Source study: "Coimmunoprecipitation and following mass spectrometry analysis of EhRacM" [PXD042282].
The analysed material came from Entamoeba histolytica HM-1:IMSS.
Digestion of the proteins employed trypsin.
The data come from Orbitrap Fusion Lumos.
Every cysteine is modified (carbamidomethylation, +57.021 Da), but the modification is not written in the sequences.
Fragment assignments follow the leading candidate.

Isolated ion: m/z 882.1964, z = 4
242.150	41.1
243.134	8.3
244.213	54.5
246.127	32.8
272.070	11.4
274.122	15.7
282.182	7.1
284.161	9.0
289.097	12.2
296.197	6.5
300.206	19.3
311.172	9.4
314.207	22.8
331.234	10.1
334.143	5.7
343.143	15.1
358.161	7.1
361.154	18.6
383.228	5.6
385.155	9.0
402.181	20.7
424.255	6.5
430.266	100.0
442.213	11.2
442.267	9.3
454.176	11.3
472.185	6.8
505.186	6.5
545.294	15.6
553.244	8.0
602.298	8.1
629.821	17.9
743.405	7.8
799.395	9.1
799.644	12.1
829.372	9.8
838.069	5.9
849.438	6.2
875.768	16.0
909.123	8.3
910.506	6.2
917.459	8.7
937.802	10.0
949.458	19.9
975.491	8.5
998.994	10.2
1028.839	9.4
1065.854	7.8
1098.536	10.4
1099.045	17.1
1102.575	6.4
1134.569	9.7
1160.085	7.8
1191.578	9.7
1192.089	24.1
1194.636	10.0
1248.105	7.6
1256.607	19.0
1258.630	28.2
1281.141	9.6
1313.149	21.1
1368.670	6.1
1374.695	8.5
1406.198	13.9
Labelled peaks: 242.150 [LQ internal], 243.134 [LE internal], 246.127 [CL-CO internal], 274.122 [CL internal], 284.161 [PVS internal], 289.097 [QC internal], 296.197 [b3-H2O+], 314.207 [b3+], 343.143 [CLS-H2O internal], 358.161 [LED internal], 361.154 [CLS internal], 402.181 [LQC internal], 424.255 [b4-H2O+], 430.266 [y4+], 442.267 [b4+], 545.294 [y5+], 602.298 [b5+], 629.821 [y11++], 743.405 [y13++], 838.069 [y22+++], 875.768 [y23+++], 917.459 [y16-CH4SO++], 937.802 [y25+++], 949.458 [y16++], 975.491 [y26+++], 998.994 [y17++], 1028.839 [y27+++], 1099.045 [y19++], 1134.569 [b20++], 1160.085 [y21-CH4SO++], 1192.089 [y21++], 1194.636 [y11-CH4SO+], 1248.105 [y22-NH3++], 1256.607 [y22++], 1258.630 [b11+], 1281.141 [y23-CH4SO++], 1313.149 [y23++], 1406.198 [y25++]
Sequences that fit:
1. SLLQCLSVLEDASIVHCDVKPENM(+15.99)LIDPVSK - 99%
Formula: C151H253N39O51S3
Monoisotopic mass: 3524.7565 Da
Mass error: +0.0 ppm
Bonds covered: 15 of 30
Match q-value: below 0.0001
From protein: Protein kinase, putative (EHI_118080, C4LYZ2)
Order not shown by the fragments: S1-L3, S7-V8, S13-I14, H16-D18, V19-K20, P21-I26, P28-K31